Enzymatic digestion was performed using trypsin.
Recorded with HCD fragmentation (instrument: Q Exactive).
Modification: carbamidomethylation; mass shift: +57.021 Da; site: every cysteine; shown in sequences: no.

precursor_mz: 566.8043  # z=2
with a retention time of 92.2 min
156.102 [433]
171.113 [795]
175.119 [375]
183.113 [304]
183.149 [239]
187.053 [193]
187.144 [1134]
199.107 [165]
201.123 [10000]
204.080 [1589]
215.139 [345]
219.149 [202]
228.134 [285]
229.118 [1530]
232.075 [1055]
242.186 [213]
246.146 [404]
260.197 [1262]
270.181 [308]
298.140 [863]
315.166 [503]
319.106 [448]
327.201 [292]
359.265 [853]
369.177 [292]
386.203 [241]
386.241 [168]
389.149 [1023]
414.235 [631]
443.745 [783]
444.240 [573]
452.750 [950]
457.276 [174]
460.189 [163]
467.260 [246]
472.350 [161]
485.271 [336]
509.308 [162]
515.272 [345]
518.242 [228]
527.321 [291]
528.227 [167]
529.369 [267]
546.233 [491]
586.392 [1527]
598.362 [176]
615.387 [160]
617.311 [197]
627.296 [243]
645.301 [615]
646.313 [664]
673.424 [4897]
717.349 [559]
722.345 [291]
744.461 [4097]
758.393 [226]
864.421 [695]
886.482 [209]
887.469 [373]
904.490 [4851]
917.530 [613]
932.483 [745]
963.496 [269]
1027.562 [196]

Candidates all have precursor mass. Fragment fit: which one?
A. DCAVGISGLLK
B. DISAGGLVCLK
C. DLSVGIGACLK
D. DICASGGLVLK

D

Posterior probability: 99%
Labelled peaks: 260.197 (y_2), 359.265 (y_3), 472.350 (y_4), 529.369 (y_5), 586.392 (y_6), 673.424 (y_7), 744.461 (y_8), 904.490 (y_9), 452.750 (y_9++), 229.118 (b_2), 389.149 (b_3), 460.189 (b_4), 242.186 (y_2-H2O), 886.482 (y_9-H2O), 887.469 (y_9-NH3), 443.745 (y_9-H2O++), 444.240 (y_9-NH3++), 201.123 (a_2), 171.113 (int. GL), 204.080 (int. CA-CO), 228.134 (int. GGL), 232.075 (int. CA), 270.181 (int. GLV), 315.166 (int. SGGL), 319.106 (int. CAS), 327.201 (int. GGLV)